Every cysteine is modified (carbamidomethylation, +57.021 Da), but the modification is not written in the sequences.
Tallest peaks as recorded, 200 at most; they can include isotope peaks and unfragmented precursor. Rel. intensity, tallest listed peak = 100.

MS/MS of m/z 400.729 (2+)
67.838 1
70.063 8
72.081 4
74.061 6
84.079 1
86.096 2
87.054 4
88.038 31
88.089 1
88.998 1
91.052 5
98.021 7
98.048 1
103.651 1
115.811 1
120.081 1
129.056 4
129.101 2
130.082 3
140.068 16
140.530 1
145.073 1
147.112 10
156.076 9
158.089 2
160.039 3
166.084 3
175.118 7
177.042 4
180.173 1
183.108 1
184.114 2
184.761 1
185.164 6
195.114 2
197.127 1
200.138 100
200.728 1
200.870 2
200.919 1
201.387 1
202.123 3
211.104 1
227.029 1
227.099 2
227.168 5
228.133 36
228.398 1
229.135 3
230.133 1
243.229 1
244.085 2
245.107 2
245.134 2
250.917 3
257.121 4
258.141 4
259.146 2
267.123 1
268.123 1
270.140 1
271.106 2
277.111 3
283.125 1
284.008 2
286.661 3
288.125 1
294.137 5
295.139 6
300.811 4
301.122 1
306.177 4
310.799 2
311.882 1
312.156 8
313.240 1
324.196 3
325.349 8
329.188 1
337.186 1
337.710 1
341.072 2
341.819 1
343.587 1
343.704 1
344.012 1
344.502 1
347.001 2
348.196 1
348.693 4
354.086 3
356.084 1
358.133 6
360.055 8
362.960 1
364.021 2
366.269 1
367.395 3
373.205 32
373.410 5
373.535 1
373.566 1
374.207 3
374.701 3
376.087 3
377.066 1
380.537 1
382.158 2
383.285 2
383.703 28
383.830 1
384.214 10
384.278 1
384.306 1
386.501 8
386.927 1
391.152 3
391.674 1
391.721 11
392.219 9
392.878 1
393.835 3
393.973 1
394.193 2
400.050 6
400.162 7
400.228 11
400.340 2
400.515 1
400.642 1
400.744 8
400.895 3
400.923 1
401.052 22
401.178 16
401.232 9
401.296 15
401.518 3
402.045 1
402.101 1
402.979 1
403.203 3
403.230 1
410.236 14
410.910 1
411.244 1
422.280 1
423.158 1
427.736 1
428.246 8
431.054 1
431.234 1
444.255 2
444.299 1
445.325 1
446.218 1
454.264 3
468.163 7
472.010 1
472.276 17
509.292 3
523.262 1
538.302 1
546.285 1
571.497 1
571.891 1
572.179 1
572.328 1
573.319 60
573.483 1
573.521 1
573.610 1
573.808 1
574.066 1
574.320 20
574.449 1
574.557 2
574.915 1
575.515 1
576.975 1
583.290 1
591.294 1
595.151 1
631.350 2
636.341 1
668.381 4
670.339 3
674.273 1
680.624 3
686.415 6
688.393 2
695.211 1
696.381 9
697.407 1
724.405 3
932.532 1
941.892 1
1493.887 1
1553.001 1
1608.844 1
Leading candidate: NLTVPEK, probability 95%
Mods: none; Calculated monoisotopic mass: 799.4440 Da; Intensity explained: 40%; Cleavages seen: 5 of 6; Protein: Annexin (L484_022108, W9QYY2)
Peak annotations: 70.063 = P immonium | 72.081 = V immonium | 84.079 = K-NH3 immonium | 86.096 = L/I immonium | 87.054 = a1 | 129.101 = y1-H2O | 147.112 = y1 | 197.127 = VP internal | 200.138 = a2 | 211.104 = b2-NH3 | 227.099 = PE internal | 228.133 = b2 | 229.135 = b2 iso1 | 258.141 = y2-H2O | 312.156 = b3-NH3 | 343.704 = y6^2 | 373.205 = y3 | 391.721 = p-H2O^2 | 392.219 = p-H2O^2 iso1 | 410.236 = b4-H2O | 428.246 = b4 | 454.264 = y4-H2O | 472.276 = y4 | 573.319 = y5 | 636.341 = b6-H2O | 686.415 = y6

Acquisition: The sample was sourced from Morus alba. Recorded for this sample: material: suspension culture cells; extract: total protein, phenol extraction, tryptic digest. The peptides result from digestion with trypsin. Spectra from 6550 iFunnel Q-TOF LC/MS, fragmentation method CID.